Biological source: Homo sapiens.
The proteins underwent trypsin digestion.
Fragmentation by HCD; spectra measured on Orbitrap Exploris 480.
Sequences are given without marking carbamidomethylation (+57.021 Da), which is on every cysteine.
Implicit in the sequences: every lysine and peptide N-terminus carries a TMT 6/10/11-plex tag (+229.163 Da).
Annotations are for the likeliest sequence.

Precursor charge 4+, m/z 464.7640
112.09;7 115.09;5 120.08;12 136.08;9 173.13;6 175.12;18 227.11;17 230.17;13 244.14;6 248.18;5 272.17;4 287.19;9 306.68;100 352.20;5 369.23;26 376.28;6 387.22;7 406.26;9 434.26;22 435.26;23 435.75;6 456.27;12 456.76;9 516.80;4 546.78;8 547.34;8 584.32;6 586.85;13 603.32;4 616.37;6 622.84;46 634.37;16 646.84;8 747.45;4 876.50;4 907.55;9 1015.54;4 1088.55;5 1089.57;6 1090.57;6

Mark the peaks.
y5++	306.68
b9++	622.84
y3+	369.23
b2+	434.26
y1+	175.12
b4+	634.37
cleaved tag	230.17
imm F	120.08
a2+	406.26
b1+	287.19
b3+	547.34
y11-NH3++	646.84
y9-NH3++	546.78
imm R-NH3	112.09
b4-H2O+	616.37
SR internal	244.14
y3-NH3+	352.20
y2+	272.17
b5+	747.45
b6+	876.50
y10-NH3++	603.32
b7++	516.80

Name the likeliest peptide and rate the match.
- GFLSIERPDSRPPR: secure, 99%

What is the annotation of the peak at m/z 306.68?
The ion at m/z 306.68 is y5++, corresponding to the last 5 residues (SRPPR), charge 2+.

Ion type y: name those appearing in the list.
y1, y2, y3 and y5.

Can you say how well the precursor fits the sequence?
m/z calculated: 464.7640. Resulting error: +0.1 ppm.